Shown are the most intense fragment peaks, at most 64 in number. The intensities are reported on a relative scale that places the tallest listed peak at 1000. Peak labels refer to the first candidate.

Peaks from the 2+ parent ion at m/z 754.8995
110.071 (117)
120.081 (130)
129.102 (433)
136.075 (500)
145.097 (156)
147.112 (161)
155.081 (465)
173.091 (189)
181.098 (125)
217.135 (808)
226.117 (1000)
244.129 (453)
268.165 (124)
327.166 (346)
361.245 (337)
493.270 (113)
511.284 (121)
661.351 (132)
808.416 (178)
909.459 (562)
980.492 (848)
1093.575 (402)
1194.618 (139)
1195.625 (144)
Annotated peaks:
- 147.112: y1 +K
- 361.245: y3 +LT
- 661.351: y6 +NAD
- 808.416: y7 +F
- 909.459: y8 +T
- 980.492: y9 +A
- 1093.575: y10 +L
- 1194.618: y11 +T
- 173.091: b2 +AT
- 244.129: b3 +A
- 129.102: y1-H2O
- 155.081: b2-H2O
- 226.117: b3-H2O
- 511.284: b6-H2O
- 145.097: a2
- 120.081: imm(F)
- 1195.625: y11 13C
Candidate: ATAATLATFNADLTK
Reliability: 99%
Share of listed intensity explained: 73%
Bond coverage: 10 of 14
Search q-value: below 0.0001
Residues whose order the peaks leave open: A1-T2, N10-D12, L13-T14

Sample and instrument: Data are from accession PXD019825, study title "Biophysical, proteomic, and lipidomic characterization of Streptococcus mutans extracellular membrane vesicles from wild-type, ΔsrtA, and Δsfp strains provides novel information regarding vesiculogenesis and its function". Organism of origin: Streptococcus mutans serotype C. Sample conditions: material: cytoplasmic membrane; medium: Terleckyj defined medium; genotype: srtA deletion. Digestion was done with trypsin. Instrument | Q Exactive HF.